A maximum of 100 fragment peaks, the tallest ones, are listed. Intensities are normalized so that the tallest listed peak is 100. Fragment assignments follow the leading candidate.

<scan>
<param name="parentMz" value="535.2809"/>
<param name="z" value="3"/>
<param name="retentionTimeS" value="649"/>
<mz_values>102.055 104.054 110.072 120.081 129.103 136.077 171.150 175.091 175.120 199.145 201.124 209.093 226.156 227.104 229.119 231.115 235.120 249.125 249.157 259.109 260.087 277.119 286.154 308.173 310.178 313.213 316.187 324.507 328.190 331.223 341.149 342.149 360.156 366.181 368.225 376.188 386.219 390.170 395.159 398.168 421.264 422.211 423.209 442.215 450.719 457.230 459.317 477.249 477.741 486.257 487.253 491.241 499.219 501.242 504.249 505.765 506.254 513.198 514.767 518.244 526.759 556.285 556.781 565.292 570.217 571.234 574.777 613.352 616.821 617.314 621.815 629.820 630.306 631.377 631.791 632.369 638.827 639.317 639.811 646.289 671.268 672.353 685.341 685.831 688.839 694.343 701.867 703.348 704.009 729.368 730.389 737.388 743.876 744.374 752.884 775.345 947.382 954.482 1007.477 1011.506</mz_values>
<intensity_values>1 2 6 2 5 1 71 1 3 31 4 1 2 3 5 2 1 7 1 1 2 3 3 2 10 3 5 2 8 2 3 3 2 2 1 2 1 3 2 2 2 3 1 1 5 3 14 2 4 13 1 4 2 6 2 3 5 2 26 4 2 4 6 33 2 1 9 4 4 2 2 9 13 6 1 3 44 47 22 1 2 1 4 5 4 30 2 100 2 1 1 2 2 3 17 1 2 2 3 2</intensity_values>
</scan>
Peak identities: immonium E at 102.055, immonium F at 120.081, y1-H2O at 129.103, a2 at 171.150, b2 at 199.145, internal VE-CO at 201.124, internal VE at 229.119, internal FT-H2O at 231.115, internal FT at 249.125, internal EF-H2O at 259.109, internal EF at 277.119, b3-H2O at 310.178, internal RR at 313.213, y5++ at 316.187, b3 at 328.190, internal PGAD at 341.149, internal VEF at 376.188, internal PGADG at 398.168, y3 at 459.317, y9-H2O++ at 477.249, y9-NH3++ at 477.741, y9++ at 486.257, y10-H2O++ at 505.765, y10-NH3++ at 506.254, internal PGADGD at 513.198, y10++ at 514.767, y11-H2O++ at 556.285, y11-NH3++ at 556.781, y11++ at 565.292, y5-H2O at 613.352, y12-H2O++ at 629.820, y12++ at 638.827, y13-H2O++ at 694.343, y13++ at 703.348, b14++ at 729.368, y14-H2O++ at 743.876, y14-NH3++ at 744.374, y14++ at 752.884, y9-NH3 at 954.482, y10-NH3 at 1011.506
Sequence: VVEFTGPGADGDRRK
Confidence in the match: near certain, 99%
Elemental formula: C68H110N22O23; Calculated monoisotopic mass: 1602.8114 Da; Error: +5.9 ppm; Intensity explained: 69%; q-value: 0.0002; Protein match: Translation initiation factor IF-2 (infB, A0A4P6HNW6); Order not fixed by the main ion series: P7-D10, G11-D12

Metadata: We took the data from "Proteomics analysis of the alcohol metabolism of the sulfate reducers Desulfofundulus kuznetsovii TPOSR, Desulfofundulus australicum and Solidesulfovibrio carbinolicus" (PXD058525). The sample: material: cells; genotype: wild type; treatment: electron donor: ethanol; dose: 20 mM; medium: sulfate basal medium with cobalt and vitamin B12; time: mid-exponential phase. The enzyme used for digestion was trypsin. Acquisition: HCD on Orbitrap Exploris 480.